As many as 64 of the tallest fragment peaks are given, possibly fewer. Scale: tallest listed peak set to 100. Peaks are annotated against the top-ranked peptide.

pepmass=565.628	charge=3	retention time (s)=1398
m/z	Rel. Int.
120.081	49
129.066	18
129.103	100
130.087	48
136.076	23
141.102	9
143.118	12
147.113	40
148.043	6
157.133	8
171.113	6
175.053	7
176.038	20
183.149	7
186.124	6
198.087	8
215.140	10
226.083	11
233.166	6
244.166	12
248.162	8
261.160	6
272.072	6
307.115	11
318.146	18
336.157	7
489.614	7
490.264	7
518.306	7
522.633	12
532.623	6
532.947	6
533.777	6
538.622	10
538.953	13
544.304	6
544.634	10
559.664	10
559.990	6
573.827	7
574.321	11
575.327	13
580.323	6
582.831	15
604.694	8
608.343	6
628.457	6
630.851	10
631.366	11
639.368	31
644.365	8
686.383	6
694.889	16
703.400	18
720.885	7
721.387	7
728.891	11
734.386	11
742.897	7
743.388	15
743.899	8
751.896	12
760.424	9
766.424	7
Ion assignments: 147.113: y1 +K, 248.162: y2 +T, 766.424: y6, 518.306: y8 2+ +RI, 582.831: y9 2+ +E, 639.368: y10 2+ +L, 703.400: y11 2+ +Q, 760.424: y12 2+ +N, 176.038: b1 +(+27.99)-M(+15.99), 129.103: y1-H2O, 130.087: y1-NH3, 573.827: y9-H2O 2+, 574.321: y9-NH3 2+, 630.851: y10-NH3 2+, 694.889: y11-NH3 2+, 751.896: y12-NH3 2+, 226.083: b2-CH4SO, 272.072: b2-H2O, 148.043: a1, 318.146: internal-SFT-H2O, 336.157: internal-SFT, 120.081: imm F
Potential peptides:
  (+27.99)-M(+15.99)NQLERIQRSFTK - fairly high, 90%
Modifications: formylation on the N-terminus and oxidation on M1; Elemental formula: C71H119N23O23S; Matched intensity: 55%; Backbone bonds with an ion: 8 of 12; Observed mass: 1693.862 Da

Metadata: The sample was taken from Nitrospira moscoviensis. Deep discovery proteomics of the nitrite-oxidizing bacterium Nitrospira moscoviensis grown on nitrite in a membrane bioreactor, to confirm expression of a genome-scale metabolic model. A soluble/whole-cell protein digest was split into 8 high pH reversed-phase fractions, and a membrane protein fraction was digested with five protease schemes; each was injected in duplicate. Sample details: strain: M-1; genome: NZ_CP011801.1; material: cells; medium: NOB mineral salts medium with nitrite; setting: membrane bioreactor, steady state; extract: membrane protein fraction (DDM solubilised). The proteins were cleaved with trypsin. MS instrument: Q Exactive.